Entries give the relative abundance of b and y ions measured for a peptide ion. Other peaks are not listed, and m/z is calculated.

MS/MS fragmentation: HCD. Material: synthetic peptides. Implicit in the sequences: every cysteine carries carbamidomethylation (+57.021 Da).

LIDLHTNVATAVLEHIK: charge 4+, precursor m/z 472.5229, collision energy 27
639.382	100 y_5
526.298	44 y_4
738.451	44 y_6
554.305	40 y_15+++
910.536	31 y_8
809.488	28 y_7
592.345	25 b_5
227.175	23 b_2
369.729	21 y_6++
592.000	21 y_16+++
320.195	18 y_5++
397.256	17 y_3
455.771	15 y_8++
405.248	12 y_7++
147.113	9 y_1
260.197	9 y_2
539.798	8 b_10++
478.268	7 y_13+++
491.290	6 y_9++
515.963	6 y_14+++
716.899	6 y_13++
906.504	6 b_8
342.202	5 b_3
648.370	5 y_12++
981.573	5 y_9
404.222	4 b_7++
489.274	4 b_9++
807.436	4 b_7
575.317	3 b_11++
814.444	3 b_15++
977.541	3 b_9
1149.626	3 b_11
543.298	2 b_15+++
830.954	2 y_15++
1078.589	2 b_10
263.653	1 y_4++
693.393	1 b_6

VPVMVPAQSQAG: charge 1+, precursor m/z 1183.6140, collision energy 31
658.315	100 y_7
427.237	83 b_4
526.306	39 b_5
197.128	19 b_2
296.197	13 b_3
490.226	10 y_5
757.384	10 y_8
362.167	6 y_4
694.396	5 b_7
822.454	4 b_8
561.263	3 y_6
623.359	3 b_6

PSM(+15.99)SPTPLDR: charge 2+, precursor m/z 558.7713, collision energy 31
698.383	100 y_6
785.415	69 y_7
1019.483	37 y_9
500.283	28 y_4
932.451	25 y_8
185.092	23 b_2
175.119	19 y_1
419.159	18 b_4
332.127	13 b_3
601.330	7 y_5
349.695	6 y_6++
617.260	4 b_6
290.146	3 y_2
466.729	3 y_8++
510.245	3 y_9++
942.424	3 b_9
393.211	2 y_7++
516.212	2 b_5

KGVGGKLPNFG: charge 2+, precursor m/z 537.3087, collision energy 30
434.203	100 y_4
945.515	94 y_10
499.793	85 b_10++
640.414	65 b_7
789.425	65 y_8
223.108	58 y_2
426.259	46 b_9++
888.494	46 y_9
285.192	44 b_3
851.510	31 b_9
186.124	29 b_2
527.330	25 b_6
547.287	25 y_5
399.235	17 b_5

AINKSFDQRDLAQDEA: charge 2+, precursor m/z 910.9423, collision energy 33
1394.618	100 y_12
1045.491	85 y_9
185.128	52 b_2
1307.586	52 y_11
801.897	45 b_14++
299.171	32 b_3
776.394	27 b_7
1160.518	27 y_10
1175.580	26 b_10
514.298	22 b_5
761.860	22 y_13++
1359.702	21 b_12
818.882	20 y_14++
588.294	19 b_10++
744.384	17 b_13++
866.418	17 b_15++
1522.713	16 y_13
917.432	14 y_8
427.266	12 b_4
462.183	12 y_4
1288.664	12 b_11
1636.756	12 y_14
680.354	11 b_12++
644.836	9 b_11++
875.424	7 y_15++
334.124	6 y_3
533.220	6 y_5
661.367	6 b_6
1060.553	6 b_9
1487.760	6 b_13
1602.787	3 b_14
219.098	2 y_2
530.780	2 b_9++
646.304	2 y_6
904.452	2 b_8

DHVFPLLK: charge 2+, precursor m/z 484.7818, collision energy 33
253.093	100 b_2
352.162	55 b_3
499.230	45 b_4
147.113	42 y_1
470.334	37 y_4
716.471	30 y_6
617.402	27 y_5
260.197	26 y_2
709.367	22 b_6
427.268	13 y_7++
596.283	13 b_5
373.281	3 y_3
822.451	3 b_7
298.645	2 b_5++

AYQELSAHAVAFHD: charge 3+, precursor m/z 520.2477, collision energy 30
598.788	100 y_11++
662.818	100 y_12++
235.108	59 b_2
271.104	59 y_2
534.267	59 y_10++
477.725	57 y_9++
398.690	31 y_7++
659.315	31 y_6
489.209	29 y_4
588.278	29 y_5
796.374	22 y_7
744.349	18 y_13++
954.443	18 y_9
418.172	16 y_3
434.209	14 y_8++
363.166	10 b_3
644.820	10 b_12++
867.411	10 y_8
1067.527	10 y_10
692.325	8 b_6

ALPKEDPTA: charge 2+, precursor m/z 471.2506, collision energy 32
757.373	100 y_7
185.128	33 b_2
379.190	30 y_7++
654.346	24 b_6
288.155	21 y_3
660.320	9 y_6
191.103	8 y_2
403.182	6 y_4
751.398	4 b_7
532.225	2 y_5
852.446	2 b_8
426.727	1 b_8++

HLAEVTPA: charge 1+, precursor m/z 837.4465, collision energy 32
251.150	100 b_2
451.230	60 b_4
550.298	56 b_5
651.346	42 b_6
322.187	27 b_3
187.108	19 y_2
288.155	5 y_3

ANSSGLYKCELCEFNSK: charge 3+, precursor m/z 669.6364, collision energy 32
186.087	100 b_2
784.329	88 y_6
911.411	70 y_15++
824.379	60 y_13++
1186.487	58 y_9
739.326	55 y_11++
234.145	47 y_2
495.256	44 y_4
624.299	42 y_5
657.794	41 y_10++
867.895	41 y_14++
348.188	38 y_3
897.413	36 y_7
1026.456	26 y_8
1314.582	23 y_10
147.113	22 y_1
273.119	21 b_3
795.868	14 y_12++
392.668	10 y_6++
968.432	9 y_16++
1477.645	8 y_11
1110.488	7 b_10
593.747	4 y_9++
449.210	2 y_7++
530.257	2 b_6
693.320	2 b_7
830.361	2 b_14++
887.382	2 b_15++
1647.750	2 y_13